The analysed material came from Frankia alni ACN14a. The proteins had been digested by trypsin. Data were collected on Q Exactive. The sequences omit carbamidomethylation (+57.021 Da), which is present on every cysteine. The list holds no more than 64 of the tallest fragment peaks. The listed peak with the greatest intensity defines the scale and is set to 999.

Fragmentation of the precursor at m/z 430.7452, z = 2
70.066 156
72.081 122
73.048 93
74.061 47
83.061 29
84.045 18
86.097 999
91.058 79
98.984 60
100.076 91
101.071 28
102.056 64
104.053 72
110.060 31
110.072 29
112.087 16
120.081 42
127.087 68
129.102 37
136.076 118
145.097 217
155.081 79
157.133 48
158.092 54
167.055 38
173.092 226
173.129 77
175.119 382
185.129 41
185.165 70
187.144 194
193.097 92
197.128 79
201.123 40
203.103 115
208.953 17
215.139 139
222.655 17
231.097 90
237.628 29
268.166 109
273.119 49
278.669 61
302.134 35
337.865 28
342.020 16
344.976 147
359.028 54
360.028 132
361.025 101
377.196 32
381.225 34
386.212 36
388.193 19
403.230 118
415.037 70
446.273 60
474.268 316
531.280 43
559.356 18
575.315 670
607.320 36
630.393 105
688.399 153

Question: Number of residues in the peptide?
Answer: 8 residues.

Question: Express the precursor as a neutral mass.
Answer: The calculation (m/z − 1.00728) × 2 returns 859.476 Da.

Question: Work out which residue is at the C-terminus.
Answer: Arginine [R].

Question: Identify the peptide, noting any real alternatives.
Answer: ATITALDR
Match confidence: firm
Next best: none in contention

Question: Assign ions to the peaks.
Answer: 86.097: imm(L/I) | 575.315: y5 | 175.119: y1 | 474.268: y4 | 173.092: b2 | 145.097: a2 | 187.144: int(TI-CO) | 688.399: y6 | 215.139: int(TI) | 403.230: y3 | 268.166: b3-H2O | 197.128: int(TI-H2O) | 155.081: b2-H2O | 158.092: y1-NH3 | 273.119: y2-NH3 | 157.133: int(AL-CO) | 74.061: imm(T) | 185.129: int(AL) | 112.087: imm(R-NH3)

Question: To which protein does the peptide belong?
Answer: Amino acid ABC transporter (FRAAL3532, Q0RJY5), residues 281 to 288.